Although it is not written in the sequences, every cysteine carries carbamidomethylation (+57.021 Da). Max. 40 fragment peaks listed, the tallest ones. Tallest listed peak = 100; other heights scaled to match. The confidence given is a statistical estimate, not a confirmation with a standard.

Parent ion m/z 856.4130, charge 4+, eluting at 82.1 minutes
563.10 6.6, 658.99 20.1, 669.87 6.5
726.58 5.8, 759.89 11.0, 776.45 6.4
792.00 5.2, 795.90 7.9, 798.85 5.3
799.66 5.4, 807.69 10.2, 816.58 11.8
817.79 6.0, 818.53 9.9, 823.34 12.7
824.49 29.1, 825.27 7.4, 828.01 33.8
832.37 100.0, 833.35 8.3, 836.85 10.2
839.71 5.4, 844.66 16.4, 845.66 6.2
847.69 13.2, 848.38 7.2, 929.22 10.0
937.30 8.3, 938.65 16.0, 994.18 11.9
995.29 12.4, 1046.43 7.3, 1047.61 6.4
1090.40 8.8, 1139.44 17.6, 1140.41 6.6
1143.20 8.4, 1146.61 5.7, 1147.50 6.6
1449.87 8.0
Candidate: KGIGFGQGAGCLSTDTGEHLGLQFQQS(+79.97)PKPAR
Probability correct: 0.85
Other possibilities: none of these (confidence 0.15)
Monoisotopic mass: 3421.6238 Da | Mass error: -0.3 ppm | Intensity explained: 48% | Organism: Mus musculus | Order not shown by the fragments: K1-A9, G10-L12, S13-D15, T16-L20, G21-Q23, F24-R32
Fragment ions:
1139.44 → y20^2
759.89 → y20^3
816.58 → b9
1449.87 → b15
994.18 → b20^2
1143.20 → b23^2
669.87 → y12-98^2
726.58 → y13-98^2
938.65 → y17-98^2
1046.43 → y19-98^2
1090.40 → y20-98^2
658.99 → y17^3 or b14-18^2
937.30 → y16^2 or b19^2
832.37 → precursor-98^4

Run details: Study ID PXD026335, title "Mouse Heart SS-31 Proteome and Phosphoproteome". Sample species: Mus musculus. The study asks how aging changes the heart proteome and phosphoproteome in mice, and whether the mitochondria-targeted peptide elamipretide (SS-31) reverses these changes. Hearts from young mice, old mice, and old mice treated with elamipretide for 8 weeks were analysed by label-free shotgun proteomics. Sample conditions: material: heart; extract: phosphopeptide enrichment (Fe-IMAC); method: LTQ Orbitrap Velos, CID ion trap MS/MS. The proteins had been digested by trypsin. Which fragmentation method? CID. Fragments were measured at unit resolution, so match them within 0.5 m/z.